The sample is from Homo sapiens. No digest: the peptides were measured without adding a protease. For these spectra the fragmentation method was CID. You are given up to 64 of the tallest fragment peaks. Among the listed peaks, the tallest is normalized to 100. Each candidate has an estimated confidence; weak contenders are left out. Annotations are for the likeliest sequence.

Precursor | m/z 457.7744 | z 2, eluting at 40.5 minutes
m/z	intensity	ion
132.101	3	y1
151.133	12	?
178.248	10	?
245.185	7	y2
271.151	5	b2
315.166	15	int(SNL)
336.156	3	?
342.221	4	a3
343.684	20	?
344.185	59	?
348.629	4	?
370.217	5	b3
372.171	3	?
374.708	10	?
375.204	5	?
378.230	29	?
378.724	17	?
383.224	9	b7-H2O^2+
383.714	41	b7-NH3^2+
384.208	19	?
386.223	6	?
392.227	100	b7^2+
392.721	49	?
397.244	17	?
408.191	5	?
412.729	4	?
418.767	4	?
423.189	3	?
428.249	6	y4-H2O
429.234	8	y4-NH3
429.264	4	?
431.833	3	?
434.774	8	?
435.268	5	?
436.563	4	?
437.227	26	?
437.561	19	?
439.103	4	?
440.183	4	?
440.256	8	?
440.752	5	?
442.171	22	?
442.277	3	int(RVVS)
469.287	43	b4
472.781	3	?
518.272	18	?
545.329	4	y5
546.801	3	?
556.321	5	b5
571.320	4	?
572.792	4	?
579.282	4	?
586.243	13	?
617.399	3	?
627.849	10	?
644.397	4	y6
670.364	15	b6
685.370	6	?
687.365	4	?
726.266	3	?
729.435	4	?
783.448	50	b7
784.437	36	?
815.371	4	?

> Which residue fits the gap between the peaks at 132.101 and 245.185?
Observed difference: 113.084. Matching residue: leucine or isoleucine (L/I). Residue mass: 113.084.

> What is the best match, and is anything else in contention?
NRVVSNLL (prob. 0.99)

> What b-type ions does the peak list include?
b2, b3, b4, b5, b6 and b7.

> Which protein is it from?
PRA1 family protein 3 (ARL6IP5, O75915), residues 34 to 41.

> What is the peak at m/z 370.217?
m/z 370.217 represents b3, namely the first 3 residues (NRV), charge 1+.